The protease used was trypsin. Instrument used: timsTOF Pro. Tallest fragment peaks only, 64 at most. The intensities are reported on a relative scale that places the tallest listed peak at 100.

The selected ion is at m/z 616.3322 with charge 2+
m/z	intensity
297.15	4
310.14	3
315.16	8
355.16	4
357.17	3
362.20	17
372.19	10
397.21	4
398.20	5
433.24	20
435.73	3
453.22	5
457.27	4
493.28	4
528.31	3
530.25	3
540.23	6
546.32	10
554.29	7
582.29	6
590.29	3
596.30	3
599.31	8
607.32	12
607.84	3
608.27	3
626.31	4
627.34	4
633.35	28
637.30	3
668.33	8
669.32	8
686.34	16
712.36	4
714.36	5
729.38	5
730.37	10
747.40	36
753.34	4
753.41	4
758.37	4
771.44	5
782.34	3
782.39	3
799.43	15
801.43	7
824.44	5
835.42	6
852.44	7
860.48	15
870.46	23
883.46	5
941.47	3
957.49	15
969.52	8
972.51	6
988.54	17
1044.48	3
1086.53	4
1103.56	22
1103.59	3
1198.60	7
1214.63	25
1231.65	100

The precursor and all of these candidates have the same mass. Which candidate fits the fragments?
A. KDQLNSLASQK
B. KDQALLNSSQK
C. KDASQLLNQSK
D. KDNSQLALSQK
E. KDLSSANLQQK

It's A: KDQLNSLASQK. The matched b and y ions number 15 for A, 8 for B, 7 for C, 8 for D and 3 for E.

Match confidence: 99%
Labelled peaks:
297.15	internal LNS-H2O
315.16	internal LNS
355.16	b3-NH3
357.17	internal DQL
362.20	y3
372.19	b3
433.24	y4
435.73	b8(2+)
528.31	y5-H2O
546.32	y5
582.29	b5-NH3
599.31	b5
633.35	y6
668.33	b6-H2O
669.32	b6-NH3
686.34	b6
729.38	y7-H2O
730.37	y7-NH3
747.40	y7
799.43	b7
860.48	y8
870.46	b8
957.49	b9
988.54	y9
1086.53	y10-NH3
1103.56	y10
1231.65	prec